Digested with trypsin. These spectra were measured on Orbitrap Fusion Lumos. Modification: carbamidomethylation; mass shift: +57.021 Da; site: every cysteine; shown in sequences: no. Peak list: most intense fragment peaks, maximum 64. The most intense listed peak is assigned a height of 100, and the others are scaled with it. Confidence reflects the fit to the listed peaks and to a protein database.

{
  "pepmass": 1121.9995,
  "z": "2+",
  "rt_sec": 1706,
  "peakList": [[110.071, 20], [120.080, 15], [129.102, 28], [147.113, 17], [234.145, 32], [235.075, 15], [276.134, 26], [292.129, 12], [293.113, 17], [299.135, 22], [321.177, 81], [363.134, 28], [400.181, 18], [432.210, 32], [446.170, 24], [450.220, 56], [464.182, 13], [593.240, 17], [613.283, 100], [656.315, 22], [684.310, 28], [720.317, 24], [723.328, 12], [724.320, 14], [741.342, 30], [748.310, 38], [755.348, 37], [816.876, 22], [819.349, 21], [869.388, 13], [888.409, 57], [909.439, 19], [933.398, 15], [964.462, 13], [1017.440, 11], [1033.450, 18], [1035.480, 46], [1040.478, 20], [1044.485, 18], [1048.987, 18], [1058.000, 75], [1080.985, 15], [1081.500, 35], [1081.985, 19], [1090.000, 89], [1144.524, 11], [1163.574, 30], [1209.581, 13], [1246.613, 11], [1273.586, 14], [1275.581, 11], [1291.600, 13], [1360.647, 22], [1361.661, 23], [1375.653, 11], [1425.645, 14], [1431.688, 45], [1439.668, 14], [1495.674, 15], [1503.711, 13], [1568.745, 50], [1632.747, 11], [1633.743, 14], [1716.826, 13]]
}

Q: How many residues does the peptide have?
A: The peptide has 18 residues.

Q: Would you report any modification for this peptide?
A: Yes, the peptide is modified: oxidation on M1 and oxidation on M9.

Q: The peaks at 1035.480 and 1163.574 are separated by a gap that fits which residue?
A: Difference 128.094, in line with lysine (K) (residue mass 128.095).

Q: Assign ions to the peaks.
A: {"147.113": "y1", "234.145": "y2", "321.177": "y3", "450.220": "y4", "613.283": "y5", "741.342": "y6", "888.409": "y7", "1035.480": "y8", "1163.574": "y9", "1632.747": "y13", "816.876": "y13 2+", "235.075": "b2", "363.134": "b3", "464.182": "b4", "748.310": "b6", "819.349": "b7", "129.102": "y1-H2O", "432.210": "y4-H2O", "723.328": "y6-H2O", "724.320": "y6-NH3", "1246.613": "y10-CH4SO", "1360.647": "y11-CH4SO", "1431.688": "y12-CH4SO", "1568.745": "y13-CH4SO", "299.135": "b3-CH4SO", "400.181": "b4-CH4SO", "446.170": "b4-H2O", "593.240": "b5-H2O", "684.310": "b6-CH4SO", "755.348": "b7-CH4SO", "869.388": "b8-CH4SO", "1144.524": "b10-CH4SO", "720.317": "a6", "1090.000": "precursor-CH4SO 2+", "276.134": "internal-FQ", "292.129": "internal-QY", "293.113": "internal-YE", "110.071": "H immonium", "120.080": "F immonium", "1361.661": "y11-CH4SO isotope", "1633.743": "y13 isotope"}

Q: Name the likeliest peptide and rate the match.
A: M(+15.99)SQTFHANM(+15.99)KFFQYESSK [confident]

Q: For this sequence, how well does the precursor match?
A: Compared with the calculated m/z (1121.9984), the error amounts to +0.9 ppm.